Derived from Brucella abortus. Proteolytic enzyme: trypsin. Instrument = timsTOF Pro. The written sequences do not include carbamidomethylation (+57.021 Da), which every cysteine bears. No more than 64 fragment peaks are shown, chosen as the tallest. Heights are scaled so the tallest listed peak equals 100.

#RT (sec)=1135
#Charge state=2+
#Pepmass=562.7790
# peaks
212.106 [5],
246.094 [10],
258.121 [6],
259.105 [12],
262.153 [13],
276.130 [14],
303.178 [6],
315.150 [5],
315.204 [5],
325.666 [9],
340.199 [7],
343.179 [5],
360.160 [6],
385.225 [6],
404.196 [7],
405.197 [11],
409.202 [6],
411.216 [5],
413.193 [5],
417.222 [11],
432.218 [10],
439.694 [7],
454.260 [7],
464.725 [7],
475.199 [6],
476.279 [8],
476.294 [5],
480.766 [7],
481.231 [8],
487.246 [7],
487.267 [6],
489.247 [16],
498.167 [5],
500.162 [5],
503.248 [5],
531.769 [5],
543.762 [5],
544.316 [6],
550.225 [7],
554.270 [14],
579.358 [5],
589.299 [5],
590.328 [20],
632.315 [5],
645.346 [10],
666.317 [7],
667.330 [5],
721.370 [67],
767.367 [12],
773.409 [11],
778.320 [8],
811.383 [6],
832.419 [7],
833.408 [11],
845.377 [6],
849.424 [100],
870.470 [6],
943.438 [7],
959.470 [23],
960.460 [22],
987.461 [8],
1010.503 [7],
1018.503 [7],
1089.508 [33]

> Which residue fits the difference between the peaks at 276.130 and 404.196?
Gap of 128.066 observed, consistent with residue mass 128.059 for glutamine (Q).

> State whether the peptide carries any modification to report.
Modifications to report: none.

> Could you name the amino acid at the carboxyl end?
Arginine, symbol R.

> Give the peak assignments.
849.424 (y7), 721.370 (y6), 959.470 (y8-H2O), 960.460 (y8-NH3), 590.328 (y5), 489.247 (y8++), 554.270 (prec-NH3++), 276.130 (b2), 262.153 (y2), 259.105 (b2-NH3), 246.094 (MN internal), 476.279 (y4), 404.196 (b3), 475.199 (QMNT internal), 258.121 (b2-H2O)

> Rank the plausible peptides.
FQQMNTISR
P(correct): 99%
Competing matches: none close

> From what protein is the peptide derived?
Cfa, cyclopropane-fatty-acyl-phospholipid synthase (cfa, Q57ER6), residues 109 to 117.

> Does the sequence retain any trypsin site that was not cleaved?
There are none.